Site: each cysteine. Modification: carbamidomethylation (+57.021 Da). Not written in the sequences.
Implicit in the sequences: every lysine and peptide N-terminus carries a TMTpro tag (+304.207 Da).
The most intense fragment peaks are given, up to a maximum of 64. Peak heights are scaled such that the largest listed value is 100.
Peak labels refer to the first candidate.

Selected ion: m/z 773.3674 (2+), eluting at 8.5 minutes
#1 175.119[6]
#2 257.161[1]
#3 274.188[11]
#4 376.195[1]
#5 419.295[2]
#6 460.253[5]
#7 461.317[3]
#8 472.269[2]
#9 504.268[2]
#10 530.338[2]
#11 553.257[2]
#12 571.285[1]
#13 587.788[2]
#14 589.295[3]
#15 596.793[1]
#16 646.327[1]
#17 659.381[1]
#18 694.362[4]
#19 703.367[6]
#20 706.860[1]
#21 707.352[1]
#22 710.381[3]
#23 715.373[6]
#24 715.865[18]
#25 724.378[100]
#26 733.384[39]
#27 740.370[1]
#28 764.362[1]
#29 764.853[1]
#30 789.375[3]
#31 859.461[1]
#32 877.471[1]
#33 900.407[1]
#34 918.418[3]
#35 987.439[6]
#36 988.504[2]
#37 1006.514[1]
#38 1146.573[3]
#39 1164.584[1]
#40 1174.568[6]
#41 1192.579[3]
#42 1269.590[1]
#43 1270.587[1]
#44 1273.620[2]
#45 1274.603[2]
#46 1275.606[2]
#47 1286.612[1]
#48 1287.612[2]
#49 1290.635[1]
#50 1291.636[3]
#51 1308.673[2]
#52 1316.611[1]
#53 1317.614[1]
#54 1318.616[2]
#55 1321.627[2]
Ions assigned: 724.378: precursor-H3PO4(2+); 274.188: y2; 987.439: y9-H3PO4; 1174.568: b8-H3PO4; 175.119: y1; 460.253: y4; 789.375: y7; 589.295: y5; 918.418: y8; 461.317: b1; 530.338: b2-H3PO4; 988.504: b6-H3PO4; 587.788: b8-H3PO4(2+); 659.381: b3-H3PO4; 859.461: b5-H3PO4; 900.407: y8-H2O; 764.362: precursor-H2O(2+); 257.161: y2-NH3; 764.853: precursor-NH3(2+); 571.285: y5-H2O
Top hit: RS(+79.97)EAEEGEVR, probability 0.99
Molecular formula: C53[13C]7H102N17[15N]2O26P
Precursor mass error: +3.0 ppm
Matched intensity: 57%
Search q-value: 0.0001
Taxon: Mus musculus
Order not fixed by the main ion series: A4-E5, G7-E8

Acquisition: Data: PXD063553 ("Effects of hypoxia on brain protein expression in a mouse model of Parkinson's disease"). The origin of the sample is Mus musculus. Sample conditions: strain: C57BL/6J; material: substantia nigra; extract: phosphopeptide enrichment (Fe-NTA); method: TMTpro multiplex, Orbitrap LC-MS/MS; mixed conditions: alpha-synuclein monomer or preformed fibril injection, normoxia (21% oxygen) or hypoxia (11% oxygen). Cleavage enzyme: trypsin. The spectra were recorded with HCD fragmentation.